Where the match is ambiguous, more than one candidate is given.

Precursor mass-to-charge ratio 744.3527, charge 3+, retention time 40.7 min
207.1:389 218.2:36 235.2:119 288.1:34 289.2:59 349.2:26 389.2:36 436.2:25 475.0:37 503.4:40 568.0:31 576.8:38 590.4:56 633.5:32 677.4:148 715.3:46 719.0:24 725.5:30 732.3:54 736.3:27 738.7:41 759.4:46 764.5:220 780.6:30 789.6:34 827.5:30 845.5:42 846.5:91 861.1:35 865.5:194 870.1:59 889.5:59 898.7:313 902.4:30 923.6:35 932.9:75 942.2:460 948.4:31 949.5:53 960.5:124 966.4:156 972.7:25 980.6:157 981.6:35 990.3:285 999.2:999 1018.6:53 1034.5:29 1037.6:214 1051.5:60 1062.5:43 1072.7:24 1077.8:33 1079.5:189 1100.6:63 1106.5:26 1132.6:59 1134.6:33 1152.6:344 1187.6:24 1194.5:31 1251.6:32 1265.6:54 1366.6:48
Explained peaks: 218.2 y2 +AK, 289.2 y3 +A, 503.4 y5 +TL, 590.4 y6 +S, 677.4 y7 +S, 764.5 y8 +S, 865.5 y9 +T, 980.6 y10 +D, 1037.6 y11 +G, 1152.6 y12 +N[Deamidated], 576.8 y12^2+, 1265.6 y13 +L, 633.5 y13^2+, 870.1 y17^2+, 898.7 y18^2+ +G, 942.2 y19^2+ +S, 999.2 y20^2+ +N, 1072.7 y21^2+ +F, 235.2 b2 +SF, 349.2 b3 +N, 436.2 b4 +S, 736.3 b7 +GSR, 966.4 b9 +ET, 1079.5 b10 +L, 1194.5 b11 +N[Deamidated], 1251.6 b12 +G, 1134.6 y12-H2O, 990.3 y20-H2O^2+, 948.4 b9-H2O, 1062.5 b10-NH3, 207.1 a2, 1051.5 a10, 981.6 y10 13C
Best candidate: SFNSGSRETLN[Deamidated]GDTSSSTLAAK [firm]
Modifications: deamidation on N11; Mass error: +0.6 ppm; Matched intensity: 78%; Backbone bonds with an ion: 17 of 21; Protein match: Sorbin and SH3 domain-containing protein 2 isoform X1 (SORBS2, A0ABM5GIG9); Measured neutral mass: 2230.036 Da; Residues the ladder does not order: S6-R7, E8-T9, T18-L19, A21-K22

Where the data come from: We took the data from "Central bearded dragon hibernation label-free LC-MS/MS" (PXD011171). Biological source: Pogona vitticeps. Digestion of the proteins employed trypsin. Mass spectrometer: Orbitrap Fusion Lumos. MS2 resolution: low (0.5 m/z tolerance).